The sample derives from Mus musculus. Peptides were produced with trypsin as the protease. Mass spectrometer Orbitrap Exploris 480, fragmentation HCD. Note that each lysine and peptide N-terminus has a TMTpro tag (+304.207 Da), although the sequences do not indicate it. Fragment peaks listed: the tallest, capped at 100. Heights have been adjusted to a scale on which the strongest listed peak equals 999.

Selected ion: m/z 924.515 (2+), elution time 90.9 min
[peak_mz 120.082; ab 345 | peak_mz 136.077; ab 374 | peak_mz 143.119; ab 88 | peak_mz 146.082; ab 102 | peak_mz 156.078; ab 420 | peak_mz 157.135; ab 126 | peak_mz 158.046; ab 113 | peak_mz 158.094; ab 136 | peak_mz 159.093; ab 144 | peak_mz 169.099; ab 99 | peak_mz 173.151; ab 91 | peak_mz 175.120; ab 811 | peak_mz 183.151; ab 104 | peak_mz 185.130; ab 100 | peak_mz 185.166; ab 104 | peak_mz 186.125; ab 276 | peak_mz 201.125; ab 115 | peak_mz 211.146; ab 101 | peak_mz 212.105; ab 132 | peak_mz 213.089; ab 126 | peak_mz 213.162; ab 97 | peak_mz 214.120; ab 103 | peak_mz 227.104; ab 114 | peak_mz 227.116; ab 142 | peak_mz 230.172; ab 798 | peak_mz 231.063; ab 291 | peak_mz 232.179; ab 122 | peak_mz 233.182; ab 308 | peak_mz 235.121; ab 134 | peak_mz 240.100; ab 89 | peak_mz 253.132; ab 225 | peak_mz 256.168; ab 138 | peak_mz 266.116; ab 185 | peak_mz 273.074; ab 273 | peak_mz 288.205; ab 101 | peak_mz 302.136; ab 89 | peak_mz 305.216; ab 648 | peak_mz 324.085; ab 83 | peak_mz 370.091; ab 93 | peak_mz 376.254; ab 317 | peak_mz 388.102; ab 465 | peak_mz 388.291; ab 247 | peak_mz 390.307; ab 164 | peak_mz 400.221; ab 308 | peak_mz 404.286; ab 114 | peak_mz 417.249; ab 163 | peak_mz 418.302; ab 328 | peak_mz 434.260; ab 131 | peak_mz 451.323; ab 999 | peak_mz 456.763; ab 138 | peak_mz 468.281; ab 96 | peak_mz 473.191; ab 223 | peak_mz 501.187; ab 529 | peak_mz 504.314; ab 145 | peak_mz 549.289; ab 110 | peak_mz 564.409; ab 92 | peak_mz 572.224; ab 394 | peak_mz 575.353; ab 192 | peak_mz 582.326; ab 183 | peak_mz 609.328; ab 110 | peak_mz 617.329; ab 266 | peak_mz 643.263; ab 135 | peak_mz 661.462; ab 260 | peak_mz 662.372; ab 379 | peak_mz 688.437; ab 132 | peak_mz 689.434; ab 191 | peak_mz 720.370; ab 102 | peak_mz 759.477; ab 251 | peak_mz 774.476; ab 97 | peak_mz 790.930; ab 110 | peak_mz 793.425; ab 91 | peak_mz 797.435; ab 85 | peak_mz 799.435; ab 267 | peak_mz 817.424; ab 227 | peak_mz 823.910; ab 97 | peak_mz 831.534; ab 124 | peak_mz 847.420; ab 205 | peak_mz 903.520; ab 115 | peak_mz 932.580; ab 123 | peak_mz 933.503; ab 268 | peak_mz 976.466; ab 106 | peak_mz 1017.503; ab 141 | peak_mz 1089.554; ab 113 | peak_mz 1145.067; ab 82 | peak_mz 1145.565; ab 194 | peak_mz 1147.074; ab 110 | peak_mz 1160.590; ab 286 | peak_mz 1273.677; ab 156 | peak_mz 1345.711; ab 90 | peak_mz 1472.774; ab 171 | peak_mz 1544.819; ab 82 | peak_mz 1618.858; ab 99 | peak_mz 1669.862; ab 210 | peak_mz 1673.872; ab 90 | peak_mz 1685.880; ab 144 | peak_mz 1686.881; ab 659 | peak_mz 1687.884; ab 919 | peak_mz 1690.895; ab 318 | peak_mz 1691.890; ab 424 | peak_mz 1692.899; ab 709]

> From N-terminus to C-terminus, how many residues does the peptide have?
The peptide is 14 residues long.

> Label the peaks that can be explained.
175.120 is y(1) +R; 417.249 is y(3) +LE; 617.329 is y(5) +AE; 847.420 is y(7) +TE; 976.466 is y(8) +E; 1089.554 is y(9) +I; 1160.590 is y(10) +A; 1273.677 is y(11) +L; 1472.774 is y(13) +QA; 376.254 is b(1) +A; 504.314 is b(2) +Q; 575.353 is b(3) +A; 688.437 is b(4) +L; 759.477 is b(5) +A; 158.094 is y(1)-17; 400.221 is y(3)-17; 305.216 is tag ion

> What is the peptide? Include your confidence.
AQALAIETEAELER
Confidence in the match: 0.99

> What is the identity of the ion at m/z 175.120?
Peak m/z 175.120 -> y(1): the last residue (R), charge 1+.

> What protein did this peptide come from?
Major vault protein (Mvp, Q9EQK5), residues 748 to 761.

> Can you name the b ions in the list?
b1, b2, b3, b4 and b5.